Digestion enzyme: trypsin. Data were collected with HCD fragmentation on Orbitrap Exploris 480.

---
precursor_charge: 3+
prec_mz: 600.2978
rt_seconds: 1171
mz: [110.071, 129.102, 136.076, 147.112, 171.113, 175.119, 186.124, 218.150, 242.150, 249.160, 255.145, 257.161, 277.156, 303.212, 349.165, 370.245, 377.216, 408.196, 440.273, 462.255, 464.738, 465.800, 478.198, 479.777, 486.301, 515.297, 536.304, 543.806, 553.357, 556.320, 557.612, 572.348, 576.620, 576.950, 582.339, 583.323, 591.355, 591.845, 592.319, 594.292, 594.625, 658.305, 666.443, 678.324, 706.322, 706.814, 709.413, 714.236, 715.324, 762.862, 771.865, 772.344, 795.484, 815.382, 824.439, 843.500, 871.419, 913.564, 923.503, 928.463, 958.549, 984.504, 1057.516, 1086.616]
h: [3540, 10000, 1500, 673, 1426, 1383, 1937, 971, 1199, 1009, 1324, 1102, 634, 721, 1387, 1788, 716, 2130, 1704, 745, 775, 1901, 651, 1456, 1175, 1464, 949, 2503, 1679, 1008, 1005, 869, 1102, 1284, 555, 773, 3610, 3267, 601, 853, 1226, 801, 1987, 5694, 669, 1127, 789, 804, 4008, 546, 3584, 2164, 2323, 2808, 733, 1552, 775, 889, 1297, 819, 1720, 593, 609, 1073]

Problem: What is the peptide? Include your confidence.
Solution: AGKINEEELHSLEC(+71.04)R
Match confidence: very likely, 90%

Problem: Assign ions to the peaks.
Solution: 110.071 = imm H, 175.119 = y1+, 257.161 = b3+, 349.165 = y2+, 370.245 = b4+, 408.196 = y6++, 464.738 = y7++, 557.612 = y13+++, 576.620 = y14+++, 576.950 = y14+++ M+1, 594.292 = precursor-H2O+++, 594.625 = precursor-NH3+++, 658.305 = y10++, 678.324 = y5+, 706.322 = y11-H2O++, 706.814 = y11-NH3++, 715.324 = y11++, 762.862 = y12-H2O++, 771.865 = y12++, 815.382 = y6+, 871.419 = b8+, 928.463 = y7+, 984.504 = b9+, 1057.516 = y8+